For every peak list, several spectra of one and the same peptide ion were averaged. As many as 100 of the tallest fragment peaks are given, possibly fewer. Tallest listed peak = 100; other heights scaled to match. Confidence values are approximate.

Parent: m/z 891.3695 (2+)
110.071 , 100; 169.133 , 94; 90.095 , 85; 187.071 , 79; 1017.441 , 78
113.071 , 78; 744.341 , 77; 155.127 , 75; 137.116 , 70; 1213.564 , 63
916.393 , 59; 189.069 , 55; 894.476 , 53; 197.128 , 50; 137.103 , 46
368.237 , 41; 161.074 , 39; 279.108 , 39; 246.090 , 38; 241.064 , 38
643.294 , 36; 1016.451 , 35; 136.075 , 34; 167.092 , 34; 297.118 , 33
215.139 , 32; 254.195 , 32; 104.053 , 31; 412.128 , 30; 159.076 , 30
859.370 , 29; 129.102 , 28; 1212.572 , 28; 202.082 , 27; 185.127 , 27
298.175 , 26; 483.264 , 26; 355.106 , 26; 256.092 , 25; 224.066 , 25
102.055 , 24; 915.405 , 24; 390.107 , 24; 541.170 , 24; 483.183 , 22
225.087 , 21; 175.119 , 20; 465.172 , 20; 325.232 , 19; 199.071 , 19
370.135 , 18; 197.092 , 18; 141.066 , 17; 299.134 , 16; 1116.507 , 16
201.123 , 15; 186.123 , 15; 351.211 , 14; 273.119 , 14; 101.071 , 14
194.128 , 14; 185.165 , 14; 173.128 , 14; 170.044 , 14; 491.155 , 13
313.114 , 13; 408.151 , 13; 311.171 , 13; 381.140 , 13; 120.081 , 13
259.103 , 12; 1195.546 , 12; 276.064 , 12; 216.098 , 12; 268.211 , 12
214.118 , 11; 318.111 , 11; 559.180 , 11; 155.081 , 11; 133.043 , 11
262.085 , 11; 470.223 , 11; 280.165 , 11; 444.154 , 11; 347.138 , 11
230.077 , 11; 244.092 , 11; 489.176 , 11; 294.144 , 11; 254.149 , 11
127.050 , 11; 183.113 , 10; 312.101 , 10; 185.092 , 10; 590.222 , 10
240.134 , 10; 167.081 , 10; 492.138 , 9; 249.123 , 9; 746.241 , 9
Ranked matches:
* GMGESN[+0.9840]PVTGNTC[+57.0215]DNVK[+0.9840] [30%]
* GMGESNPVTGN[+0.9840]TC[+57.0215]DNVK[+0.9840] [15%]
* GMGESNPVTGNTC[+57.0215]DN[+0.9840]VK[+0.9840] [15%]
* other [40%]
The doubt is over which residue is modified.
Matched peaks under the best match: 102.06 Imm-E, 104.05 Imm-M, 133.04 Imm-C(cam), 161.07 a(2), 189.07 b(2), 246.09 b(3), 444.15 b(5)-H2O, 559.18 b(6)-H2O

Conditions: Sample: Escherichia coli. Note that fragmentation was by HCD.